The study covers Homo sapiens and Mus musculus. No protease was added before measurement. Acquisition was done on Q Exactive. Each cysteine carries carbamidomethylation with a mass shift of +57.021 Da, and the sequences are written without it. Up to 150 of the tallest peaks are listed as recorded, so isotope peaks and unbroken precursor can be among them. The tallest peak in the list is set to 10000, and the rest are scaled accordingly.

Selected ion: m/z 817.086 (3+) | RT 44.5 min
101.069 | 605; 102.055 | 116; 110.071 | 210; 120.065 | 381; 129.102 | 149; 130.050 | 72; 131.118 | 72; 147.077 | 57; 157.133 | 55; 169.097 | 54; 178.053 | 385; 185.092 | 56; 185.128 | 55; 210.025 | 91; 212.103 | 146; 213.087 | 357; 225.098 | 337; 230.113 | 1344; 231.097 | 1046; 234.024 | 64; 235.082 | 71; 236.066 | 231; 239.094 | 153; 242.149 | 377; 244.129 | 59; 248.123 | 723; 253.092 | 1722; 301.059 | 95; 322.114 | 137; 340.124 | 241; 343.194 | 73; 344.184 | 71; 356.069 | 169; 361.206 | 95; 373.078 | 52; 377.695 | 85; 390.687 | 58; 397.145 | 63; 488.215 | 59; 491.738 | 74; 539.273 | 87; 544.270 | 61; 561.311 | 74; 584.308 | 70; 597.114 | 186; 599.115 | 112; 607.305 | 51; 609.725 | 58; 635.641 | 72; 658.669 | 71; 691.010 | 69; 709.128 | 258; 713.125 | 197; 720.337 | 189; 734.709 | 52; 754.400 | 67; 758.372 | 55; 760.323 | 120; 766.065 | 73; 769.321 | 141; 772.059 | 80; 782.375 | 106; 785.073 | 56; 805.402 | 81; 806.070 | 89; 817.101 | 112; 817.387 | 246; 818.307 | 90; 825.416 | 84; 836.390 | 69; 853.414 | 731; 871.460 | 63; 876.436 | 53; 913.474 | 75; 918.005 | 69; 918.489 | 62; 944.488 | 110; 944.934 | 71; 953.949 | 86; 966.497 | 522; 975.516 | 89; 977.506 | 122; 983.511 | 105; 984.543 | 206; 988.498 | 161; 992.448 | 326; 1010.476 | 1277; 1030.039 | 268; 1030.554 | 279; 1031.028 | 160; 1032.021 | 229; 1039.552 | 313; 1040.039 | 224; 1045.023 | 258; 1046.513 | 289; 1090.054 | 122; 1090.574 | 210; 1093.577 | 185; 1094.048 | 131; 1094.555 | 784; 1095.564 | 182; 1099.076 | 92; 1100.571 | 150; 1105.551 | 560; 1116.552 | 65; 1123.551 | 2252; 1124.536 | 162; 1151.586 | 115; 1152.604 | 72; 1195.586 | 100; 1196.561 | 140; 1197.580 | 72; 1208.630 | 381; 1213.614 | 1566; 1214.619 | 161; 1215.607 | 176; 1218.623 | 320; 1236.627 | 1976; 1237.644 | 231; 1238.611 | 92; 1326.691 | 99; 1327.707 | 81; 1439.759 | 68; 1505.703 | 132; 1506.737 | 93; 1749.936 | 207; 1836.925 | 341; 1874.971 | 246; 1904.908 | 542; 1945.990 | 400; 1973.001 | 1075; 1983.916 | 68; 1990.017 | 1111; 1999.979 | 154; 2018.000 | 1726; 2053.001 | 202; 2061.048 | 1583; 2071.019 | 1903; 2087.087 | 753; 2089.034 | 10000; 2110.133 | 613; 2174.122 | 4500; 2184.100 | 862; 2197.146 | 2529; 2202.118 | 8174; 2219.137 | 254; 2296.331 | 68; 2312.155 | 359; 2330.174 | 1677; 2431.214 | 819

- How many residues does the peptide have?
  The peptide has 22 residues.

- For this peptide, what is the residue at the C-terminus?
  T = threonine.

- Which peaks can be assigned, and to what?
  y1+ +T 120.065, y2+ +Q 248.123, y3+ +I 361.206, y10+ 1116.552, y11+ +P 1213.614, y11++ 607.305, y12+ +L 1326.691, y19+ 2110.133, y20+ +S 2197.146, y20++ 1099.076, b2+ +DH 253.092, b3+ +S 340.124, b4+ +G 397.145, b7++ +VQR 390.687, b10+ +TEL 1123.551, b11+ +L 1236.627, b17+ 1904.908, b18+ +L 2018.000, b19+ +A 2089.034, b19++ 1045.023, b20+ +I 2202.118, b21+ +Q 2330.174, y1-H2O+ 102.055, y2-H2O+ 230.113, y2-NH3+ 231.097, y3-H2O+ 343.194, y3-NH3+ 344.184, y20-NH3++ 1090.574, b2-H2O+ 235.082, b3-H2O+ 322.114, b9-H2O+ 992.448, b11-H2O+ 1218.623, b18-H2O+ 1999.979, b19-H2O+ 2071.019, b20-H2O+ 2184.100, b21-H2O+ 2312.155, a2+ 225.098, a10+ 1095.564, a11+ 1208.630, a18+ 1990.017, a19+ 2061.048, a20+ 2174.122, internal LA-CO 157.133, internal LA 185.128, internal IQ 242.149, internal SGV 244.129, imm. Q 101.069, imm. H 110.071, b10+ M+1 1124.536, y11+ M+1 1214.619, y11+ M+2 1215.607, b11+ M+1 1237.644, y12+ M+1 1327.707

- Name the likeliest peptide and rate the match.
  DHSGVQRTELLPGDRENLAIQT, probability 99%

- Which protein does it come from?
  Insulin-like growth factor-binding protein 7 (Igfbp7, Q61581, Mus musculus), residues 198 to 219.

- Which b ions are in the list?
  b2, b3, b4, b7, b10, b11, b17, b18, b19, b20 and b21.